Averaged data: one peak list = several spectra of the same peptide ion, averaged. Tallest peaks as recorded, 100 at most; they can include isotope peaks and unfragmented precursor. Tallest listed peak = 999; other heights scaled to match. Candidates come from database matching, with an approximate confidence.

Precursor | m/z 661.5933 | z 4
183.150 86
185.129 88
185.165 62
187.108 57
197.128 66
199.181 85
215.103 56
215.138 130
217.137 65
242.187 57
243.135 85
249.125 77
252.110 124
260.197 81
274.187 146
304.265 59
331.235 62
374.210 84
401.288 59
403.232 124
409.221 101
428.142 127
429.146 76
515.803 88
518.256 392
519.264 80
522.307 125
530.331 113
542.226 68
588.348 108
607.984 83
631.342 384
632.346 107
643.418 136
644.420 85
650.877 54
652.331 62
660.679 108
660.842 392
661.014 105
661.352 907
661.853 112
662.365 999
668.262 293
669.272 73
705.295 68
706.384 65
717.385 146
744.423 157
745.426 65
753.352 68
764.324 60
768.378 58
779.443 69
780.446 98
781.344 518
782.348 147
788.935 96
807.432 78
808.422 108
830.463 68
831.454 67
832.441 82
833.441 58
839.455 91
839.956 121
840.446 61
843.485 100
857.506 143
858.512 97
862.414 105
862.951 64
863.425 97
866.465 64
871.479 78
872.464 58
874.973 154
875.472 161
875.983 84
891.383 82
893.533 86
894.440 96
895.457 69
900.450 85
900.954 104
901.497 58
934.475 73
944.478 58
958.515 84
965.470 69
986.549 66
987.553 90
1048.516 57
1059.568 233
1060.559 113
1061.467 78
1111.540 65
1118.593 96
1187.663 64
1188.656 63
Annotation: b(2) = 252.110; y(2) = 274.187; y(3) = 403.232; y(4) = 518.256; y(4) M+1 = 519.264; y(5) = 631.342; y(5) M+1 = 632.346; y(11)++ = 650.877; b(6) = 668.262; b(6) M+1 = 669.272; y(12)-H2O++ = 706.384; y(6) = 744.423; y(6) M+1 = 745.426; a(7) = 753.352; b(7)-NH3 = 764.324; b(7) = 781.344; b(7) M+1 = 782.348; y(14)++ = 839.956; y(14)++ M+1 = 840.446; y(7) = 843.485; y(15)-H2O++ = 866.465; b(8) = 894.440; b(8) M+1 = 895.457; y(8) = 958.515; b(9) = 965.470; b(10)-H2O = 1048.516; y(9) = 1059.568; y(9) M+1 = 1060.559; y(10) = 1187.663; y(10) M+1 = 1188.656
Sequence: NHETGELLATF(+0.98)ELKTDVLIDEVR
ID confidence: near certain, 99%
Modified residues: deamidation on F11
Molecular formula: C116H187N29O41
Theoretical neutral mass: 2642.3439 Da
Bonds covered: 15 of 22

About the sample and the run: The biological material was derived from Escherichia coli. Fragmented by HCD.